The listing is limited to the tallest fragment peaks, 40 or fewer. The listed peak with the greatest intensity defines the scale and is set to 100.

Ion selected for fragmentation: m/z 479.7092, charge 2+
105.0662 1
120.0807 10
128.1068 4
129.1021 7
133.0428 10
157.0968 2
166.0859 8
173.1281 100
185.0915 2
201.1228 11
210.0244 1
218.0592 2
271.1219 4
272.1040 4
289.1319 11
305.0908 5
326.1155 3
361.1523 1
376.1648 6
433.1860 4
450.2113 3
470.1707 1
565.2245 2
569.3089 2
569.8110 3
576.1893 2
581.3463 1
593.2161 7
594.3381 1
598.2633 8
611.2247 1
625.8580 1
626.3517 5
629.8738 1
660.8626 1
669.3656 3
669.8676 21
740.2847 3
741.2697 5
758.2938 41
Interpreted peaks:
166.0859 → y1
326.1155 → y2
470.1707 → y4
598.2633 → y5
758.2938 → y6
201.1228 → b2
361.1523 → b3
740.2847 → y6-18
741.2697 → y6-17
173.1281 → a2
218.0592 → int(GC[Carbamidomethyl])
289.1319 → int(C[Carbamidomethyl]K)
305.0908 → int(SGC[Carbamidomethyl])
376.1648 → int(C[Carbamidomethyl]KS)
433.1860 → int(C[Carbamidomethyl]KSG)
120.0807 → F immonium
133.0428 → C(cam) immonium
Candidate peptides:
* SIC[Carbamidomethyl]KSGC[Carbamidomethyl]F (confidence 0.99)
Precursor error: -1.0 ppm; Bonds covered: 5 of 7; Source protein: Myelin-associated oligodendrocyte basic protein (MOBP, Q13875); Position in protein: 45-52; Taxon: Homo sapiens; Observed mass: 957.404 Da

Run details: Material from Homo sapiens was analysed. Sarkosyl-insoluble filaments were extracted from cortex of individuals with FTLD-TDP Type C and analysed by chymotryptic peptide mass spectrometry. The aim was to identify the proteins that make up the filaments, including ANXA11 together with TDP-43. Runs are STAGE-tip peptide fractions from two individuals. Conditions of this sample: material: prefrontal cortex, sarkosyl-insoluble filament extract; clinical group: FTLD-TDP type C; extract: sarkosyl-insoluble, chymotrypsin digest; fraction: 1. Digestion: chymotrypsin. Fragmentation was carried out by HCD, with Q Exactive Plus as the instrument.